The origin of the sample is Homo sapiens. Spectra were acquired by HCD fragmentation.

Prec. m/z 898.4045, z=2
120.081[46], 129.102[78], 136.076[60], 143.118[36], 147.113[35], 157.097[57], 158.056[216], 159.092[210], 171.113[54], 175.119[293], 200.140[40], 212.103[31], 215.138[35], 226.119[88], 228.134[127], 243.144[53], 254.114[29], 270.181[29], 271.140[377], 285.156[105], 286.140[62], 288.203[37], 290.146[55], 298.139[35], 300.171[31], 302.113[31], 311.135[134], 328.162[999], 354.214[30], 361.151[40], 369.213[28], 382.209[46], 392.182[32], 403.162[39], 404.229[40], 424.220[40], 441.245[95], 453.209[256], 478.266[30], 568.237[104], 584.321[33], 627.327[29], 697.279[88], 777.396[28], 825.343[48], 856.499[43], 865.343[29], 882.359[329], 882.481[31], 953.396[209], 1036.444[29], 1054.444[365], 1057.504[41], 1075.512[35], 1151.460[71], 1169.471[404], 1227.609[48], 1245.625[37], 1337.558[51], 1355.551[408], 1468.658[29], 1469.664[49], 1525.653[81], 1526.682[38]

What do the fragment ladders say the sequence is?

The precursor m/z of 898.4045 at charge 2+ translates to a neutral mass of 1794.794 Da.

The y ladder begins at 19.018 (water plus a proton) and is read from the C-terminus:
y1 175.119: +156.101 = R
y2 290.146: +115.027 = D
y3 453.209: +163.063 = Y
y4 568.237: +115.028 = D
y5 697.279: +129.042 = E
y6 825.343: +128.064 = Q
y7 882.359: +57.016 = G
y8 953.396: +71.037 = A
y9 1054.444: +101.048 = T
y10 1169.471: +115.027 = D
y11 1355.551: +186.080 = W
y13 1525.653: +170.102 = a gap that may be A + V, or G + L/I (this step gives no order)
From the final y ion to the full peptide (MH+): 270.15 = a gap that may be N + R (this step gives no order)

b ions read from the N-terminal end; the starting point is a proton (1.007):
b1 158.056: +157.049 = N with the terminal +43.01
b2 271.140: +113.084 = L/I
b3 328.162: +57.022 = G
b4 441.245: +113.083 = L/I
b5 627.327: +186.082 = W

The matched sequence, [+43.0058]-NLGLWDTAGQEDYDR, has a theoretical mass of 1794.781 Da. The steps do not tell L from I, so the letters chosen there are not shown by the ladders.

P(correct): 0.90
Fragment ions: 175.12 is y1 | 290.15 is y2 | 453.21 is y3 | 568.24 is y4 | 697.28 is y5 | 825.34 is y6 | 882.36 is y7 | 953.40 is y8 | 1054.44 is y9 | 1169.47 is y10 | 1355.55 is y11 | 1525.65 is y13 | 158.06 is b1 | 271.14 is b2 | 328.16 is b3 | 441.25 is b4 | 627.33 is b5 | 1151.46 is y10-H2O | 254.11 is b2-NH3 | 311.14 is b3-NH3 | 424.22 is b4-NH3 | 243.14 is a2 | 143.12 is int(LG-CO) | 171.11 is int(LG) | 300.17 is int(LW) | 302.11 is int(WD) | 403.16 is int(WDT) | 136.08 is imm. Y | 159.09 is imm. W